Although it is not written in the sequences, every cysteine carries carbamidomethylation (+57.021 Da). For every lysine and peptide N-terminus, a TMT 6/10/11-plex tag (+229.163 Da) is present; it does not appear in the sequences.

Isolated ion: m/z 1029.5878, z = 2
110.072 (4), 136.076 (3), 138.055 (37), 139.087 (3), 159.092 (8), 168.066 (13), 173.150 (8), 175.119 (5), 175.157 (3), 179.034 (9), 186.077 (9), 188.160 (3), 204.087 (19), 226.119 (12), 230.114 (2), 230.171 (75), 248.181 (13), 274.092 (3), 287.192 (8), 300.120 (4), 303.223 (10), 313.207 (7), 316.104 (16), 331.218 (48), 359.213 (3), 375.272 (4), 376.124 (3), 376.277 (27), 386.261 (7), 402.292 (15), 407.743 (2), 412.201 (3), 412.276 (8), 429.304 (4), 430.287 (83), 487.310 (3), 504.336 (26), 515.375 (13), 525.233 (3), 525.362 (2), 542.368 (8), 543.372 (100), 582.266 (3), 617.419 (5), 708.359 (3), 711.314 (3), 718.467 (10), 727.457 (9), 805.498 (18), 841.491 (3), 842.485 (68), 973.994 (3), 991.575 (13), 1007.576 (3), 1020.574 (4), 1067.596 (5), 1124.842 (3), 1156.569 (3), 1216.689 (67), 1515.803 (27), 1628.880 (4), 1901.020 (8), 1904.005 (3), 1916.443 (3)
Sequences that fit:
- TVLPSDPQWSTLQK	0.99
Calculated monoisotopic mass: 2057.1563 Da
Error: +2.3 ppm
Cleavages seen: 11 of 13
Organism: Oreochromis niloticus
Precursor neutral mass: 2057.161 Da
Explained peaks:
110.072 4 n/a
136.076 3 n/a
138.055 37 n/a
139.087 3 n/a
159.092 8 immonium W
168.066 13 n/a
173.150 8 n/a
175.119 5 n/a
175.157 3 n/a
179.034 9 n/a
186.077 9 n/a
188.160 3 n/a
204.087 19 n/a
226.119 12 internal-PQ
230.114 2 n/a
230.171 75 intact tag
248.181 13 n/a
274.092 3 n/a
287.192 8 n/a
300.120 4 internal-PSD
303.223 10 a1
313.207 7 n/a
316.104 16 n/a
331.218 48 b1
359.213 3 n/a
375.272 4 n/a
376.124 3 n/a
376.277 27 y1
386.261 7 n/a
402.292 15 a2
407.743 2 n/a
412.201 3 internal-PQW
412.276 8 b2-H2O
429.304 4 n/a
430.287 83 b2
487.310 3 y2-NH3
504.336 26 y2
515.375 13 a3
525.233 3 internal-PSDPQ
525.362 2 b3-H2O
542.368 8 n/a
543.372 100 b3
582.266 3 n/a
617.419 5 y3
708.359 3 n/a
711.314 3 internal-PSDPQW
718.467 10 y4
727.457 9 b5
805.498 18 y5
841.491 3 n/a
842.485 68 b6
973.994 3 n/a
991.575 13 y6
1007.576 3 n/a
1020.574 4 prec-H2O²⁺
1067.596 5 b8
1124.842 3 n/a
1156.569 3 n/a
1216.689 67 y8
1515.803 27 y11
1628.880 4 y12
1901.020 8 n/a
1904.005 3 n/a
1916.443 3 n/a

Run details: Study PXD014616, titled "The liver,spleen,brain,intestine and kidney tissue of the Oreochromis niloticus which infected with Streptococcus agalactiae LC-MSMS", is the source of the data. organism=Oreochromis niloticus niloticus. The sample: fraction: 5. Protease used: trypsin. MS2 spectra: HCD, acquired on Q Exactive.